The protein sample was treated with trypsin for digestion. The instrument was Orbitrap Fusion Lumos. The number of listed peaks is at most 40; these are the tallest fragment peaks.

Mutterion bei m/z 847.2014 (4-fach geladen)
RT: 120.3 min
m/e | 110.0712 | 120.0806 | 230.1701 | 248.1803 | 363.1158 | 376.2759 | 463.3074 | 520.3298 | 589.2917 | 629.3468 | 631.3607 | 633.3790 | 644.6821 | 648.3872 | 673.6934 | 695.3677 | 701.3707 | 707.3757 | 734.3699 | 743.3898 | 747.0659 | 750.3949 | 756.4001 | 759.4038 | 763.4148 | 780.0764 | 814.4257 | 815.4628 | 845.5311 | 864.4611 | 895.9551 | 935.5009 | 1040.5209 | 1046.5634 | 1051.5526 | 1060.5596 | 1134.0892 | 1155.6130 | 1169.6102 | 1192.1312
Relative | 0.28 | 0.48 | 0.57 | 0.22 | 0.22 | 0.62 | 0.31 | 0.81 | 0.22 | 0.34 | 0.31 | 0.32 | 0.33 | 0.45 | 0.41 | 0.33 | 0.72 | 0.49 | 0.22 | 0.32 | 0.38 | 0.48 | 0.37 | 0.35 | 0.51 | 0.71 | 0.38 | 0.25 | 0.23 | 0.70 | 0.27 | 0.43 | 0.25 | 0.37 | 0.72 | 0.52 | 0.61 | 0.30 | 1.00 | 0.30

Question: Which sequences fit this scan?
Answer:
* (+229.16)-VANDNAPEHALRPGFLSTFALATDQGSK(+229.16) (99%)

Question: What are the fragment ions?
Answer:
110.0712,imm(H)
120.0806,imm(F)
230.1701,intact tag
376.2759,y1
463.3074,y2
520.3298,y3
589.2917,b9++
629.3468,b4
631.3607,y4-NH3
644.6821,b16+++
648.3872,y4
673.6934,b17+++
707.3757,b18+++
743.3898,b5
750.3949,b12-H2O++
756.4001,b19+++
759.4038,b12++
763.4148,y5
780.0764,b20+++
814.4257,b6
864.4611,y6
935.5009,y7
1040.5209,b8
1051.5526,b18-H2O++
1060.5596,b18++
1134.0892,b19++
1169.6102,b20++

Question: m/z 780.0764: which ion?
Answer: The signal at m/z 780.0764 corresponds to b20+++, namely the first 20 residues (VANDNAPEHALRPGFLSTFA), charge 3+.

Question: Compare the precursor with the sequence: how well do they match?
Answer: The m/z should be 847.2031 in theory, so the error is -2.0 ppm.

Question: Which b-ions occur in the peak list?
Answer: b4, b5, b6, b8, b9, b12, b16, b17, b18, b19 and b20.